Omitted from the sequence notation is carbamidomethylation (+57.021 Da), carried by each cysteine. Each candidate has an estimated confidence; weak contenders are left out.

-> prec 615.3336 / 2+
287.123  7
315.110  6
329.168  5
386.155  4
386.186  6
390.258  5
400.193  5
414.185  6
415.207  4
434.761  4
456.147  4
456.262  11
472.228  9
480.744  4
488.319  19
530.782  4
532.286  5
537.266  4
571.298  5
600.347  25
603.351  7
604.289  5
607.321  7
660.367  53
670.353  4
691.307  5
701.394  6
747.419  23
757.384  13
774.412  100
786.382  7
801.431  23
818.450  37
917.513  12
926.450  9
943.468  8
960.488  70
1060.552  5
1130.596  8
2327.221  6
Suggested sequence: VAVWNGDVTLR
Estimated probability: 99%
Calculated mass: 1228.6564 Da
Precursor error: -3.1 ppm
Explained intensity: 53%
From protein: Intermembrane lipid transfer protein vps1302 (vps1302, O42926)
Residues: 28-38
Taxon: Schizosaccharomyces pombe
Order not shown by the fragments: A2-V3, V8-R11
Fragment ions:
774.41  y7
960.49  y8
660.37  y6
488.32  y4
757.38  y7-NH3
456.26  b4
943.47  y8-NH3
1130.60  y10
603.35  y5
480.74  y8(2+)
Probably co-isolated: GPCVAFPNLTR (2+, m/z 616.32): b3 315.11, y5 600.35, y6 747.42, y7 818.45

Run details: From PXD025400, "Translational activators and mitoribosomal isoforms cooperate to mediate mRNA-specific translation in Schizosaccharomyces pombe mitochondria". The sample is from Schizosaccharomyces pombe 927. The sample: material: mitochondria; extract: anti-cMyc immunoprecipitate. Proteins were subjected to digestion with trypsin. The mass spectrometer was timsTOF Pro.